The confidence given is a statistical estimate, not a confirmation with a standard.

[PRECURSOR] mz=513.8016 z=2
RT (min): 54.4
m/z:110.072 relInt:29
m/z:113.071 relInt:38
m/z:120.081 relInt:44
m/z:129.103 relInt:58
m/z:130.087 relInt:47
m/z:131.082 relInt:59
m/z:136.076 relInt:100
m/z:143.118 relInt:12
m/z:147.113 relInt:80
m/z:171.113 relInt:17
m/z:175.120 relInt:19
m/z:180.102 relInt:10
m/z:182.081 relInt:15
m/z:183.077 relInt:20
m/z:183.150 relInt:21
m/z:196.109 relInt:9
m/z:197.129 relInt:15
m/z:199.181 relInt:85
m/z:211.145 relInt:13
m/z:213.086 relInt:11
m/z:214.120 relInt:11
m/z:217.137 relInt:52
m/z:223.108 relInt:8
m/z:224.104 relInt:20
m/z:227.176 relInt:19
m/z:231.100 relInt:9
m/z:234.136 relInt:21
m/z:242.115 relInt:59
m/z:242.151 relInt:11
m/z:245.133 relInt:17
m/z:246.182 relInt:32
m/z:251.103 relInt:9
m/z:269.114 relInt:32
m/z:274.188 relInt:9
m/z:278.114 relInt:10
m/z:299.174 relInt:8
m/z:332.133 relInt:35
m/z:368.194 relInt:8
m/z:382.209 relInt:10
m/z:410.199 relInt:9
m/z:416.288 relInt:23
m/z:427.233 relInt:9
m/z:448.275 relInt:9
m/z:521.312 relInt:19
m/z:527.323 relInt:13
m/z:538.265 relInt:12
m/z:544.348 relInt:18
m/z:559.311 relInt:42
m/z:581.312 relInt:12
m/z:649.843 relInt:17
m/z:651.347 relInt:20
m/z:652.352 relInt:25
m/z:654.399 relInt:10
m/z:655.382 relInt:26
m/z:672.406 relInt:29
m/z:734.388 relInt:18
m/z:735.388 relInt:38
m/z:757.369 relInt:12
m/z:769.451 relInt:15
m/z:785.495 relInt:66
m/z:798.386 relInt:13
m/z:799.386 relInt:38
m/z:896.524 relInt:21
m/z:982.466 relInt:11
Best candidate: (ac)-AQLQQGLVK (probable, 85%)
PTMs: acetylation on the N-terminus
Calculated mass: 1025.5869 Da
Intensity explained: 32%
Bond coverage: 6 of 8
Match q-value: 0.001
Species: Bombyx mori
Precursor neutral mass: 1025.589 Da
Order taken from the database: A1-Q2, G6-L7
Ion assignments: 147.11 is y1 | 246.18 is y2 | 416.29 is y4 | 544.35 is y5 | 672.41 is y6 | 785.50 is y7 | 242.12 is b2 | 129.10 is y1-18 | 130.09 is y1-17 | 527.32 is y5-17 | 655.38 is y6-17 | 896.52 is y8-17 | 224.10 is b2-18 | 214.12 is a2 | 299.17 is internal-QGL | 427.23 is internal-LQQG

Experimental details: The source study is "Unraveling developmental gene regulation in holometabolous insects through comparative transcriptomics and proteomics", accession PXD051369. The material is from Bombyx mori. Recorded for this sample: material: whole animal; time: pupa, day 3 post-pupation; stage: pupa. The sample was digested using trypsin. Note that the data were acquired on Orbitrap Exploris 480 with HCD fragmentation.